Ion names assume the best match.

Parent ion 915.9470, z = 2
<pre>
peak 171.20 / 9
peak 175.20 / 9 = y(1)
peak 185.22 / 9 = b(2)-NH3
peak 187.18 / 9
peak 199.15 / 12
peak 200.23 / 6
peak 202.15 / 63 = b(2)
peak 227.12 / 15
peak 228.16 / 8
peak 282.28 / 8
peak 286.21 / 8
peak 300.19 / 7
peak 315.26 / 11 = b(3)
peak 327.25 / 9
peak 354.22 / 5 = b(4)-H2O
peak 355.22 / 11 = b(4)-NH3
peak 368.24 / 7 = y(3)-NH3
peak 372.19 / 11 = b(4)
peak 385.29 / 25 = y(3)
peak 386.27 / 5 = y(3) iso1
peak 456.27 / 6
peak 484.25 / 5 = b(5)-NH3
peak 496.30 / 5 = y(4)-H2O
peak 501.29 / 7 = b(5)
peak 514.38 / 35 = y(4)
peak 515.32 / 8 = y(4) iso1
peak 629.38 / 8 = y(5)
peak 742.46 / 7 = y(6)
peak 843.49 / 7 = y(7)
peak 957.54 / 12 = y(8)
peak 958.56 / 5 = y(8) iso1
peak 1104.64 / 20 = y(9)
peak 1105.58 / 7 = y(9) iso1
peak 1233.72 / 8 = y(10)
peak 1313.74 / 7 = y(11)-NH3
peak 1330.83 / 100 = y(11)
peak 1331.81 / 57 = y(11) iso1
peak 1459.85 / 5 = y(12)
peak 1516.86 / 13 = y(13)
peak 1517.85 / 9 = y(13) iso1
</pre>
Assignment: SNLGEPEFNTLDEPIR
Estimated probability: 99%
Modifications: none
Protein: Protein YIPF (413898, A0A7M7IIH8)
Order not fixed by the main ion series: S1-N2, P14-I15

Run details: Sample source (organism): Apis mellifera. The digesting enzyme was trypsin. The measurements used Orbitrap Exploris 240 as the mass spectrometer and HCD for fragmentation. Fragment masses are of low resolution, good to about 0.5 m/z.